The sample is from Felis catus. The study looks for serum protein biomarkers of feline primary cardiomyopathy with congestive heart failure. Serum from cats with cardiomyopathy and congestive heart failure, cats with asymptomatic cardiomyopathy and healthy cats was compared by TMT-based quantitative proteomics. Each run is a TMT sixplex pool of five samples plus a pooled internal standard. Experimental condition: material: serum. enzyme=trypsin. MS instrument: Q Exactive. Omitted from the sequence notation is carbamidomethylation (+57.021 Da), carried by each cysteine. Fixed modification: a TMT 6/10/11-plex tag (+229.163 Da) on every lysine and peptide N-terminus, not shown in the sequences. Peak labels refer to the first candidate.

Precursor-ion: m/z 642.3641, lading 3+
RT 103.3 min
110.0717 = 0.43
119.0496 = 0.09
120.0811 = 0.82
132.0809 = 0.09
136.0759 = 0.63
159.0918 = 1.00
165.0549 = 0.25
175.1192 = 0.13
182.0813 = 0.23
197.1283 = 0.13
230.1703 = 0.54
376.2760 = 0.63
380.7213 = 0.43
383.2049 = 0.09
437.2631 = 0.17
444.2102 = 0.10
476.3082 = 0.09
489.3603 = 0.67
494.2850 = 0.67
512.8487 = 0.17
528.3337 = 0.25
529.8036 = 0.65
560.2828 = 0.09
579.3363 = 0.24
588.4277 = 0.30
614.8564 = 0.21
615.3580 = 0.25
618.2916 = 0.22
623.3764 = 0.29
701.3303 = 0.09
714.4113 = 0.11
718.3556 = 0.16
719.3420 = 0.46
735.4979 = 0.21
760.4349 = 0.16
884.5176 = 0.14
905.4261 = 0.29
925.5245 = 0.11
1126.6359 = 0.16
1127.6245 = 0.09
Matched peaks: W immonium 159.0918; F immonium 120.0811; y2 489.3603; y1 376.2760; tag ion 230.1703; b5 719.3420; y3 588.4277; b6 905.4261; b4 618.2916; y4 735.4979; b5-H2O 701.3303
Likeliest peptide: SEGN[Deamidated]TWLTAFVLK [probable, 95%]
Mods: deamidation on N4
Formula: C84[13C]8H143N17[15N]2O25
Calculated mass: 1924.0712 Da
Precursor error: -0.4 ppm
Intensity explained: 44%
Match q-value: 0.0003
Measured neutral mass: 1924.070 Da
Stretches of unproven order: S1-N4, L7-A9